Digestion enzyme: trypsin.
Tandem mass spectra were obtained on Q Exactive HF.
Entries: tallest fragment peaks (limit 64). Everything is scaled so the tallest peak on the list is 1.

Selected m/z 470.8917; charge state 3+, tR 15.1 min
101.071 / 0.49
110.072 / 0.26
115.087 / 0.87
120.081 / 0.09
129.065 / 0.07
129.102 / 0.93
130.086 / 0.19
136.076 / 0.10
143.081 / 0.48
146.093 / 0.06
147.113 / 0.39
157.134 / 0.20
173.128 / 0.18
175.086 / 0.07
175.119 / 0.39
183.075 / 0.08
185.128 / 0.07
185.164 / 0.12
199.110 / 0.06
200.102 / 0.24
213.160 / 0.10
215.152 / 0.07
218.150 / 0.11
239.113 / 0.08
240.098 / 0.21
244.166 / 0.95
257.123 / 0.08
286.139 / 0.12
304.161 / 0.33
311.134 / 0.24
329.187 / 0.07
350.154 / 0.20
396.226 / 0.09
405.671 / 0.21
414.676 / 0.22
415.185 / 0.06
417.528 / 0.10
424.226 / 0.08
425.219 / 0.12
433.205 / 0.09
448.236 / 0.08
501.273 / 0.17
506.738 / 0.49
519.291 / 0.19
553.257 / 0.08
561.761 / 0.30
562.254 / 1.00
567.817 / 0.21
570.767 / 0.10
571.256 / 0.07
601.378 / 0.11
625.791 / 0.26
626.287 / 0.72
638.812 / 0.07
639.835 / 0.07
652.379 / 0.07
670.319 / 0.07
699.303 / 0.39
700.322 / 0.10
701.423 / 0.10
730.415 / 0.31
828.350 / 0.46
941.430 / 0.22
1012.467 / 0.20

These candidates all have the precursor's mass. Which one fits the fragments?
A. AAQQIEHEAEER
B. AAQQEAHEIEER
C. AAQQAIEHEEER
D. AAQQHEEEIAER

C
The counts of b and y ions that match are 8 for A, 8 for B, 15 for C and 7 for D.

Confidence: near certain, 99%
Annotation: 101.071 Imm-Q | 110.072 Imm-H | 115.087 a2 | 143.081 b2 | 157.134 internal AI-CO | 175.119 y1 | 185.128 internal AI | 200.102 internal AQ | 257.123 internal QQ | 304.161 y2 | 350.154 y5++ | 405.671 y6-H2O++ | 414.676 y6++ | 425.219 b8++ | 433.205 y3 | 506.738 y8++ | 561.761 y9-H2O++ | 562.254 y4 | 570.767 y9++ | 625.791 y10-H2O++ | 626.287 y10-NH3++ | 670.319 y11++ | 699.303 y5 | 828.350 y6 | 941.430 y7 | 1012.467 y8